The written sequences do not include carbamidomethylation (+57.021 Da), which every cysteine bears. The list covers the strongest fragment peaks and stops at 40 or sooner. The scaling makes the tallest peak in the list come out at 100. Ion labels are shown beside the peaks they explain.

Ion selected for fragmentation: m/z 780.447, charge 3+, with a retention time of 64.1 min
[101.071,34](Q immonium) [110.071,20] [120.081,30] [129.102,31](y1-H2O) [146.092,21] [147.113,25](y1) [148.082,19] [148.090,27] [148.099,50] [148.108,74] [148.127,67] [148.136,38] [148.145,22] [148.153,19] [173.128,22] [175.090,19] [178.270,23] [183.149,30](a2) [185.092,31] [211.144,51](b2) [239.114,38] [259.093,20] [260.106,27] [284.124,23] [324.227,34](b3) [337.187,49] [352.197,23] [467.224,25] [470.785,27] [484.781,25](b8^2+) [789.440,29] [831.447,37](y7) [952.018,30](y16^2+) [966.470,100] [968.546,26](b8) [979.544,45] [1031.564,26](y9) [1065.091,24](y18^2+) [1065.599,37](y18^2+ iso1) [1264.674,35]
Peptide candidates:
#1 LPLLPRDYLVQTVEEEALIK | 0.90
PTMs: none
Chemical formula: C108H179N25O32
Monoisotopic mass: 2338.3148 Da
Share of listed intensity explained: 31%
Cleavages seen: 7 of 19
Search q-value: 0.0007
Protein match: Kelch-like protein 3 (KLHL3, Q9UH77)
Position in protein: 241-260
Species: Homo sapiens
Measured neutral mass: 2338.319 Da

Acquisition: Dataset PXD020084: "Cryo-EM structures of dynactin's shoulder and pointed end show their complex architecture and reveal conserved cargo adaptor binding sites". Origin (species): Homo sapiens. Purified dynactin crosslinked with BS3, acetone precipitated, reduced, alkylated, Lys-C/trypsin digested; crosslinks enriched by SCX or peptide SEC fractionation; nanoLC on 50 cm EASY-Spray column, Orbitrap Fusion Lumos data-dependent acquisition. Experimental condition: run type: fraction series; material: purified dynactin complex from brain; treatment: BS3 crosslinking; dose: 1.5 mM BS3; time: 2 hours crosslinking at 4 °C; extract: peptide size exclusion crosslink enrichment; fraction: SEC fraction 10. The sample was digested using trypsin. Spectra from Orbitrap Fusion Lumos.